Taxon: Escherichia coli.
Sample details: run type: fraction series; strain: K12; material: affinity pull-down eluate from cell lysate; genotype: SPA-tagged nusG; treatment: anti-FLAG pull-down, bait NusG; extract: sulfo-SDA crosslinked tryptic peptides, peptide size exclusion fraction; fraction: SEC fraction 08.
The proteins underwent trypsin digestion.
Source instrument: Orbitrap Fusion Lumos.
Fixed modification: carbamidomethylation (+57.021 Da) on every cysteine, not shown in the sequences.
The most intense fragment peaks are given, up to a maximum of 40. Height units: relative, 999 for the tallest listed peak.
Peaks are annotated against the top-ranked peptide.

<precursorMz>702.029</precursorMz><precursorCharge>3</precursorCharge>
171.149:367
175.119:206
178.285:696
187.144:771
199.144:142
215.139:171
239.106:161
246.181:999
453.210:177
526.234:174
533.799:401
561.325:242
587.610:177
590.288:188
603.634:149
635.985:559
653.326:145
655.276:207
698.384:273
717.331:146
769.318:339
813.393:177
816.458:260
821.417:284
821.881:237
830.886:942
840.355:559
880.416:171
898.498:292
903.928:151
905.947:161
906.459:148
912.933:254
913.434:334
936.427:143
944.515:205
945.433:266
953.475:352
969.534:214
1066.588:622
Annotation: 246.18 [y2 +VK]; 561.33 [y5 +SLD]; 698.38 [y6 +H]; 898.50 [y8 +SL]; 969.53 [y9 +A]; 1066.59 [y10 +P]; 533.80 [y10^2+]; 603.63 [y17^3+]; 953.48 [y18^2+ +P]; 635.99 [y18^3+]; 199.14 [b2 +VV]; 171.15 [a2]; 453.21 [internal HSLD]; 526.23 [internal PPEAM]; 655.28 [internal PPEAME]
Match: VVPPEAMENAPASLHSLDVK, fairly high, 90%
Modifications: none
Formula: C92H150N24O30S
Monoisotopic mass: 2103.0670 Da
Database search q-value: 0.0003
Organism: Escherichia coli